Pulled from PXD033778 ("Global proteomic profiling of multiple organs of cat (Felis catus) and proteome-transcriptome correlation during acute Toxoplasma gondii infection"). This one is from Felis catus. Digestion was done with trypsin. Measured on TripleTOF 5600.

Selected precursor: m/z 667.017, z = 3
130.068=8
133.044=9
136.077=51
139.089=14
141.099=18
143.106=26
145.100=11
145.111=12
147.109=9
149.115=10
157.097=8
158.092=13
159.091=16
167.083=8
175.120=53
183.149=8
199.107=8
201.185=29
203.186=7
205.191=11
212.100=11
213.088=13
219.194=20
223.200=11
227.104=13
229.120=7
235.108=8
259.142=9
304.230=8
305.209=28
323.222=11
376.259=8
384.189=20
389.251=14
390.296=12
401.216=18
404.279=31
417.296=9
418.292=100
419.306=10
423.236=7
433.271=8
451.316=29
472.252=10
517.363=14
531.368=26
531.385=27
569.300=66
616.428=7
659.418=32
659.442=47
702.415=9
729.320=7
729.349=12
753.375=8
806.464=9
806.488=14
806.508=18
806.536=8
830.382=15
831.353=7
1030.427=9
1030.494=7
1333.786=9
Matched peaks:
m/z 175.120: y1 +R
m/z 401.216: y3 +PE
m/z 472.252: y4 +A
m/z 569.300: y5 +P
m/z 729.349: y6 +C[+57.0215]
m/z 830.382: y7 +T
m/z 418.292: b1 +[+304.2054]-L
m/z 531.385: b2 +L
m/z 659.442: b3 +Q
m/z 806.508: b4 +F
m/z 158.092: y1-NH3
m/z 384.189: y3-NH3
m/z 390.296: a1
m/z 199.107: PE-CO internal
m/z 227.104: PE internal
m/z 235.108: YA internal
m/z 133.044: imm(C(cam))
m/z 136.077: imm(Y)
What it could be:
1. [+304.2054]-LLQFYAETC[+57.0215]PAPER	fairly high
Modified residues: an iTRAQ 8-plex tag on the N-terminus and carbamidomethylation on C9
Molecular formula: C83[13C]7H139N22[15N]O26S
Share of listed intensity explained: 46%
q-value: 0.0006
Source protein: Myosin IC (MYO1C, A0ABI8ALD7)
Position in protein: 134-147
Order taken from the database: Y5-E7, P12-E13